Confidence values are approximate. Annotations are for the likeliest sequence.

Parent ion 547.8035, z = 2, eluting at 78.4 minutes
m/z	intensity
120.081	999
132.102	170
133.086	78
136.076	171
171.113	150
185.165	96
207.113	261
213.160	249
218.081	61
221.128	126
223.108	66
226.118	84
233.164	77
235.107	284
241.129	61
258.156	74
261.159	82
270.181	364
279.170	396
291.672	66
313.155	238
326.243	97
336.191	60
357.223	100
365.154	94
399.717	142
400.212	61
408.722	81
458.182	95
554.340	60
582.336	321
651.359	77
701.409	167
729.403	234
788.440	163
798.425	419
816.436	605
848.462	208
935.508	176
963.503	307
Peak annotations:
y1: 132.102
y2: 279.170
b2: 258.156
b3: 357.223
b5: 582.336
b5 2+: 291.672
b6: 729.403
b7: 816.436
b7 2+: 408.722
b8: 963.503
y2-H2O: 261.159
b2-NH3: 241.129
b7-H2O: 798.425
b7-H2O 2+: 399.717
b7-NH3 2+: 400.212
a5: 554.340
a6: 701.409
a7: 788.440
a8: 935.508
internal-FS-CO: 207.113
internal-PQ: 226.118
internal-FS: 235.107
immonium F: 120.081
Top hit: TRVPQFSFL
Conf.: 99%
Mods: none | Elemental formula: C52H79N13O13 | Calculated monoisotopic mass: 1093.5920 Da | Cleavages seen: 6 of 8 | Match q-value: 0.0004 | Protein: E3 ubiquitin-protein ligase RNF213 (RNF213, Q63HN8) | Residues: 2116-2124 | Organism: Homo sapiens | Measured neutral mass: 1093.592 Da

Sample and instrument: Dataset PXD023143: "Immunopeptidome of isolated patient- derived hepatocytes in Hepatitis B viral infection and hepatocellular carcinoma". Sample source (organism): Homo sapiens. Experimental condition: extract: HLA-I bound peptides (immunoprecipitation). Keep in mind that nobody digested this sample with a protease before measuring it. The peptide ions were fragmented by HCD; the mass spectrometer was Orbitrap Fusion Lumos.